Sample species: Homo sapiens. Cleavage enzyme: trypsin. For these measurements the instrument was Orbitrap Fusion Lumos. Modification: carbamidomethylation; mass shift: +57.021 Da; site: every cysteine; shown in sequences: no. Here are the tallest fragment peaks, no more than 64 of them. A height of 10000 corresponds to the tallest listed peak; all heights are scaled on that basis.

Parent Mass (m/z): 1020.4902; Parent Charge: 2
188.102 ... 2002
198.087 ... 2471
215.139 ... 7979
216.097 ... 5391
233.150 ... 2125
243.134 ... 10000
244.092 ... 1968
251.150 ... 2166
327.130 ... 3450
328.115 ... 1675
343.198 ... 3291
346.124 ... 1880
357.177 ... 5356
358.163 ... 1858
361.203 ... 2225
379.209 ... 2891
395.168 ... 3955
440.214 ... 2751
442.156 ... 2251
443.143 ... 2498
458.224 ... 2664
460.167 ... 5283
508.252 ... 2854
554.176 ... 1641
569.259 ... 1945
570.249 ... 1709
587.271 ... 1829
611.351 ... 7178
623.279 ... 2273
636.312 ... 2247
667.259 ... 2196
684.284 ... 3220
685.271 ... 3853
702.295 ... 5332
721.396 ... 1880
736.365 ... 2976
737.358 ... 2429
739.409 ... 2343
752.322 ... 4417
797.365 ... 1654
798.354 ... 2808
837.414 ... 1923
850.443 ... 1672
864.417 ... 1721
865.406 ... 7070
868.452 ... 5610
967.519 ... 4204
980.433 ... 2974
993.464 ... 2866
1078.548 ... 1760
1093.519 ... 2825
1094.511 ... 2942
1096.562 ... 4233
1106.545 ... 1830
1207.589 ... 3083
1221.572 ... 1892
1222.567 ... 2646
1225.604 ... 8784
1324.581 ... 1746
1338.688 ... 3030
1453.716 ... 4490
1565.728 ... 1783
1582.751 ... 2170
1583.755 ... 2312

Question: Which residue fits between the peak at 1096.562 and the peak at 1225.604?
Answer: The step is 129.042; glutamate (E) has residue mass 129.043 and matches it.

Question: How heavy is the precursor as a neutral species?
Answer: The neutral mass is 2038.966 Da, from (m/z − 1.00728) × 2.

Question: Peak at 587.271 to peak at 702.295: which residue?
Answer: The separation is 115.024, consistent with aspartate (D) at residue mass 115.027.

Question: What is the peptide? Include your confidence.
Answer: LENTEDIEEVEQHIQTI
Probability correct: 99%

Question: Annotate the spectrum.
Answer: y2 233.150, y5 611.351, y6 739.409, y7 868.452, y8 967.519, y9 1096.562, y10 1225.604, y11 1338.688, y12 1453.716, y13 1582.751, b2 243.134, b3 357.177, b4 458.224, b5 587.271, b6 702.295, y3-H2O 343.198, y6-H2O 721.396, y7-H2O 850.443, y9-H2O 1078.548, y10-H2O 1207.589, y13-NH3 1565.728, b4-H2O 440.214, b5-H2O 569.259, b6-H2O 684.284, b6-NH3 685.271, b7-H2O 797.365, b7-NH3 798.354, a2 215.139, internal-NT-CO 188.102, internal-NT-H2O 198.087, internal-NT 216.097, internal-EN 244.092, internal-HI 251.150, internal-TED-H2O 328.115, internal-TED 346.124, internal-EDI 358.163, internal-QHI 379.209, internal-EQH 395.168, internal-NTED 460.167, internal-EQHI 508.252, y13 M+1 1583.755

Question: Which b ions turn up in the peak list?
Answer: b2, b3, b4, b5 and b6.

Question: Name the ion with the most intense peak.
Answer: m/z 243.134 = b2; the first 2 residues (LE), charge 1+.

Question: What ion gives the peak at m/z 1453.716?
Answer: That's y12 at m/z 1453.716, in other words the last 12 residues (DIEEVEQHIQTI), charge 1+.